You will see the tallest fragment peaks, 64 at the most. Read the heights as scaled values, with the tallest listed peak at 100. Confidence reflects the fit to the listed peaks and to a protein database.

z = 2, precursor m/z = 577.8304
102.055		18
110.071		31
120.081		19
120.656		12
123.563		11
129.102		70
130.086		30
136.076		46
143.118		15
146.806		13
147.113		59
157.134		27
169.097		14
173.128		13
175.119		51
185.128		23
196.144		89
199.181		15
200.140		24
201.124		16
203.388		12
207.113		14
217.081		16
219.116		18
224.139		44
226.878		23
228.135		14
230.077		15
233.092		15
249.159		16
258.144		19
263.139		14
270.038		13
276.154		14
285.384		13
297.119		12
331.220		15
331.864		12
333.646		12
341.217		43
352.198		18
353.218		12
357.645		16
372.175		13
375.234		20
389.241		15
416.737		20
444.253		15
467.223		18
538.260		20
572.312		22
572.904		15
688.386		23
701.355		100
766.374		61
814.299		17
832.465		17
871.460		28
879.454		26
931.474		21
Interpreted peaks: 701.36 (y7); 175.12 (y1); 341.22 (b4); 871.46 (y9); 157.13 (a2); 185.13 (b2); 572.31 (y6); 102.06 (imm(E)); 444.25 (y4)
Best candidate: ALVGLEGAPATR (prob. 99%)
PTMs: none
Formula: C50H87N15O16
Error: +0.6 ppm
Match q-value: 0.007
Measured neutral mass: 1153.646 Da
Residues the ladder does not order: A1-L2, G7-A8, P9-T11

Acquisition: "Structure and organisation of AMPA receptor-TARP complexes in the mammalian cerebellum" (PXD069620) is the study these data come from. Source organism: Sus scrofa domesticus. Native AMPA receptor complexes were purified from pig cerebellar synaptosomes with a GluA4-selective nanobody and analysed by label-free semi-quantitative proteomics to define core subunit and auxiliary subunit (TARP) composition. Triplicate purifications compared digitonin solubilisation, solubilisation with LMNG, and digitonin solubilisation after immunodepletion of GluA2. The sample: material: cerebellar synaptosome AMPA receptor complexes; treatment: GluA4 nanobody (Nb74) pull-down. The proteins underwent trypsin digestion. Acquisition details: instrument Q Exactive Plus, fragmentation HCD.